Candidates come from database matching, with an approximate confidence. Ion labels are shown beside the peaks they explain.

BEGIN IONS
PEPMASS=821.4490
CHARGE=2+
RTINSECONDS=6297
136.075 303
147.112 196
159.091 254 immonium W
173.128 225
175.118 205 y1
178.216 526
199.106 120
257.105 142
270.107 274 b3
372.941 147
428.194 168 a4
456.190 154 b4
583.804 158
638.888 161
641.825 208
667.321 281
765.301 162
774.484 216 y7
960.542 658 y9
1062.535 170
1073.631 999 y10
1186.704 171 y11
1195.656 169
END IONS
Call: GPDWILGEIKTSGLR
Match probability: 0.90
Modifications: none; Chemical formula: C74H120N20O22; Precursor error: -3.1 ppm; Intensity explained: 51%; Backbone bonds with an ion: 6 of 14; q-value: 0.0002; From protein: NADH dehydrogenase [ubiquinone] flavoprotein 1, mitochondrial (NDUFV1, P49821); Residues: 72-86; Protein's organism: Homo sapiens; Observed mass: 1640.883 Da; Order not shown by the fragments: G1-D3, G7-E8, I9-L14

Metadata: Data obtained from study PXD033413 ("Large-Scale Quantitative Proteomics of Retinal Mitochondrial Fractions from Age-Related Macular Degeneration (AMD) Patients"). Origin (species): Homo sapiens. Recorded for this sample: material: retinal pigment epithelium, organelle-enriched fraction; clinical group: no AMD (Minnesota Grading System stage 1). Enzyme: trypsin. Instrument for these spectra: Orbitrap Fusion Lumos.